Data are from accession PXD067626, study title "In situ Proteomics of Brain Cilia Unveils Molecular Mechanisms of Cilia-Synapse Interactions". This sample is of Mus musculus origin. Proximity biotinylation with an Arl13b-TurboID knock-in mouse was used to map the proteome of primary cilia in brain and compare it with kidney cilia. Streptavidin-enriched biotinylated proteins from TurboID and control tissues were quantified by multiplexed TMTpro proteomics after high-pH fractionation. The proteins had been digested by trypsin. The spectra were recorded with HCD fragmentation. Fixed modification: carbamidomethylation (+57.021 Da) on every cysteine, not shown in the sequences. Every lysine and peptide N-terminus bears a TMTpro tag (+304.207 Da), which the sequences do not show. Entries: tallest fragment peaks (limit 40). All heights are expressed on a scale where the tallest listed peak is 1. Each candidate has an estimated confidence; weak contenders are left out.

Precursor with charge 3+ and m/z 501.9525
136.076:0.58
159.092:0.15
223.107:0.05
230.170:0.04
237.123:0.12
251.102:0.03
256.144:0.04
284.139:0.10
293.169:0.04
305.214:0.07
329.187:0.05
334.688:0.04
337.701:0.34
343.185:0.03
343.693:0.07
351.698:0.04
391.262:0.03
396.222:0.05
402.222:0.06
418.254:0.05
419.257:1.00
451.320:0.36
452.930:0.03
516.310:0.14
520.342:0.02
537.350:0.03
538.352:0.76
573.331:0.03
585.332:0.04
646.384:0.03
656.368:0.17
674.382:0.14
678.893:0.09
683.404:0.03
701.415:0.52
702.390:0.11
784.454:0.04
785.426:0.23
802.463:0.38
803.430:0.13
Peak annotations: 451.320 is y1 | 538.352 is y2 | 701.415 is y3 | 802.463 is y4 | 419.257 is b1 | 516.310 is b2 | 702.390 is b3 | 803.430 is b4 | 520.342 is y2-H2O | 683.404 is y3-H2O | 784.454 is y4-H2O | 785.426 is b4-H2O | 391.262 is a1 | 223.107 is internal YS-CO | 251.102 is internal YS | 256.144 is internal PW-CO | 284.139 is internal PW | 136.076 is Imm-Y | 159.092 is Imm-W | 305.214 is tag ion
Proposed sequence: NPWTYSK 0.99
Mods: only the fixed ones | Mass error: -1.5 ppm | Matched intensity: 76% | Bond coverage: 6 of 6 | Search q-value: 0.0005 | From protein: Glutamyl-tRNA(Gln) amidotransferase subunit A, mitochondrial (Qrsl1, Q9CZN8) | Observed mass: 1502.836 Da | Residues whose order the peaks leave open: none